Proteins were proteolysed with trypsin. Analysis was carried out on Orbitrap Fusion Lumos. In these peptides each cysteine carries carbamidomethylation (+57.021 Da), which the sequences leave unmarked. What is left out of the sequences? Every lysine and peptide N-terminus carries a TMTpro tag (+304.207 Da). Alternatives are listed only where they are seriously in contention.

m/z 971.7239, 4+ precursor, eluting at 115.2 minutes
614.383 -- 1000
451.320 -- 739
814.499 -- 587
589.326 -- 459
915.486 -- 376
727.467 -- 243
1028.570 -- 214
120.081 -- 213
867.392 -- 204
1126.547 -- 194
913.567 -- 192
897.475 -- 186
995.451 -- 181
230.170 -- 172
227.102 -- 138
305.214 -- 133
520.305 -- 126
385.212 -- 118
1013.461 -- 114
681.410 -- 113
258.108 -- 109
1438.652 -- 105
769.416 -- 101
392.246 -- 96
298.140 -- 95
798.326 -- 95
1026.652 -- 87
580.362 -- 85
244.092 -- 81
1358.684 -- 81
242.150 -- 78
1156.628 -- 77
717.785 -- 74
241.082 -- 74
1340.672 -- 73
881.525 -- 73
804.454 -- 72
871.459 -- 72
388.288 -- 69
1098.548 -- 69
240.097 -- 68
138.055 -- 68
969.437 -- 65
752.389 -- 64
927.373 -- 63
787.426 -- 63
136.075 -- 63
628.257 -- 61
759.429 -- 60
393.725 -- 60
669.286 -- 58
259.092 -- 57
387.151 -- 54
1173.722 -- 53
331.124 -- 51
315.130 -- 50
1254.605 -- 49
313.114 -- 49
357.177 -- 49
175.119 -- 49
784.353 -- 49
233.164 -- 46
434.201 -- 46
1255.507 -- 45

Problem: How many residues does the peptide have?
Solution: 29 amino acid residues.

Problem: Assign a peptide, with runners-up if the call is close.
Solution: SQS[+79.9663]PTQLQDSPEAGGEQEEEQAFLVSLYK
Confidence: firm
Close rivals: none found

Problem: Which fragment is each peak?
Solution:
  120.08 F immonium
  136.08 Y immonium
  227.10 internal-PE
  240.10 internal-EQ-18
  241.08 internal-EE-18
  242.15 internal-QL
  244.09 internal-QD
  258.11 internal-EQ
  259.09 internal-EE
  298.14 internal-PEA
  305.21 cleaved tag
  313.11 internal-QDS-18
  315.13 internal-GEQ
  331.12 internal-QDS
  357.18 internal-LQD
  387.15 internal-EQE
  392.25 b1
  451.32 y1
  520.31 b2
  589.33 b3-98
  614.38 y2
  669.29 b3-18
  727.47 y3
  784.35 b4
  787.43 b5-98
  814.50 y4
  867.39 b5-18
  913.57 y5
  915.49 b6-98
  995.45 b6-18
  1013.46 b6
  1026.65 y6
  1028.57 b7-98
  1098.55 a7
  1126.55 b7
  1156.63 b8-98
  1173.72 y7
  1254.61 b8
  1358.68 b10-98
  1438.65 b10-18

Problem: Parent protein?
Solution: AT-rich interactive domain-containing protein 5A (Arid5a, Q3U108), residues 34 to 62.

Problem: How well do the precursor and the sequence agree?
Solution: Calculated m/z: 971.7247; error: -0.8 ppm.